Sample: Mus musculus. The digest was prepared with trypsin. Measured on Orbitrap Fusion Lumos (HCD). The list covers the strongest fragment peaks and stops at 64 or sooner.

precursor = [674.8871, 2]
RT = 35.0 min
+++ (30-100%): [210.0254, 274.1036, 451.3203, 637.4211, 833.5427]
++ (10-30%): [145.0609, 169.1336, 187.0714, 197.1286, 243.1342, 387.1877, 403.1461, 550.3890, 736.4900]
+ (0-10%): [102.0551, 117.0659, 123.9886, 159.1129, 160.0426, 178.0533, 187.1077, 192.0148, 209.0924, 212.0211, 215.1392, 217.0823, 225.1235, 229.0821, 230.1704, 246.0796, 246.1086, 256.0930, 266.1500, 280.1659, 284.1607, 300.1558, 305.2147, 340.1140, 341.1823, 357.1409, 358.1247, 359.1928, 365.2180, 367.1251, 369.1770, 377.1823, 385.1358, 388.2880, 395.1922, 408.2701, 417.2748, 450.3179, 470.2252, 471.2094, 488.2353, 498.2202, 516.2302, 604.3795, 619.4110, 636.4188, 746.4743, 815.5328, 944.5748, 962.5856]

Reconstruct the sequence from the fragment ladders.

At charge 2+, a precursor m/z of 674.8871 gives a neutral mass of 1347.760 Da.

The y ladder begins at 19.018 (water plus a proton) and is read from the C-terminus:
y1 451.3203: +432.3025 = K(+304.21)
y2 550.3890: +99.0687 = V
y3 637.4211: +87.0321 = S
y4 736.4900: +99.0689 = V
y5 833.5427: +97.0527 = P
y6 962.5856: +129.0429 = E
Beyond the last y ion, up to the whole peptide (MH+): 386.18 = an unassigned stretch

b series | from N-terminus | start H+ (1.007):
b2 145.0609: +144.0536 = a gap that fits G + S (order open)
b3 274.1036: +129.0427 = E
b4 387.1877: +113.0841 = L/I
b5 516.2302: +129.0425 = E

The steps fix [144.0536]ELEPVSVK[TMTpro], where a mass stands for residues that they leave open. Any L could be I.

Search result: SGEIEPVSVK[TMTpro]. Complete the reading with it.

144.0536: SG, 144.053 by calculation
The whole peptide comes to 1347.757 Da, against 1347.760 measured.

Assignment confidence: 99%
Peak assignments:
102.0551 → imm. E
117.0659 → a2
145.0609 → b2
159.1129 → internal-VS-CO
169.1336 → internal-PV-CO
187.0714 → internal-GE
187.1077 → internal-VS
197.1286 → internal-PV
215.1392 → internal-EI-CO
225.1235 → internal-EI-H2O
243.1342 → internal-EI
246.1086 → a3
256.0930 → b3-H2O
266.1500 → internal-PVS-H2O
274.1036 → b3
284.1607 → internal-PVS
300.1558 → internal-GEI
305.2147 → whole tag
359.1928 → a4
369.1770 → b4-H2O
387.1877 → b4
408.2701 → y5-H2O++
417.2748 → y5++
451.3203 → y1
488.2353 → a5
498.2202 → b5-H2O
516.2302 → b5
550.3890 → y2
619.4110 → y3-H2O
637.4211 → y3
736.4900 → y4
815.5328 → y5-H2O
833.5427 → y5
944.5748 → y6-H2O
962.5856 → y6